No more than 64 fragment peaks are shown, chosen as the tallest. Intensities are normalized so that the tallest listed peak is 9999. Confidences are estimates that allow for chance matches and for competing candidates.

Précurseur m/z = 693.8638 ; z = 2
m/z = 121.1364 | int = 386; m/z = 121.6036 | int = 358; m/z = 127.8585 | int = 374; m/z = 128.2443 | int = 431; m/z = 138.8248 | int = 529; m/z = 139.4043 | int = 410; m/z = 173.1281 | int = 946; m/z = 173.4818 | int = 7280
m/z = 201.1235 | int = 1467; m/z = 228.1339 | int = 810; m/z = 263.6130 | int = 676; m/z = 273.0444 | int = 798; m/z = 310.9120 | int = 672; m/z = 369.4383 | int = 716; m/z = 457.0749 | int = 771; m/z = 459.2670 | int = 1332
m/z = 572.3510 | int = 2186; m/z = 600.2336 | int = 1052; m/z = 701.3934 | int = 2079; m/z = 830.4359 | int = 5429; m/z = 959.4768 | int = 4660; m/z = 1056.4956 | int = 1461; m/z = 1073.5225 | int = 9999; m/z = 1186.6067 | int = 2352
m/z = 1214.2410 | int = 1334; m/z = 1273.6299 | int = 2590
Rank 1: LSLNEEEIRANV (secure, 99%)
Mods: none; Formula: C58H99N17O22; Calculated mass: 1385.7151 Da; Error: -1.4 ppm; Neutral mass: 1385.713 Da; Stretches of unproven order: R9-V12
Fragment matches: 459.27 [y4] | 572.35 [y5 +I] | 701.39 [y6 +E] | 830.44 [y7 +E] | 959.48 [y8 +E] | 1073.52 [y9 +N] | 1186.61 [y10 +L] | 1273.63 [y11 +S] | 201.12 [b2 +LS] | 1056.50 [y9-17] | 173.13 [a2] | 228.13 [internal LN]

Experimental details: The biological source of the sample is Homo sapiens. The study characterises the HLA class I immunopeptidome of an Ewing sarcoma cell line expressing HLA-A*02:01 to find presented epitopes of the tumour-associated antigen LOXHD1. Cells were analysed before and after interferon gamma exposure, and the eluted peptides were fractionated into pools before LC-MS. Recorded for this sample: run type: fraction series; strain: SK-N-MC expressing HLA-A*02:01; material: cells; health: Ewing sarcoma; treatment: untreated; extract: HLA class I peptides (bb7.2 immunoprecipitation); fraction: 9. Keep in mind that nobody digested this sample with a protease before measuring it. Source instrument: Orbitrap Fusion.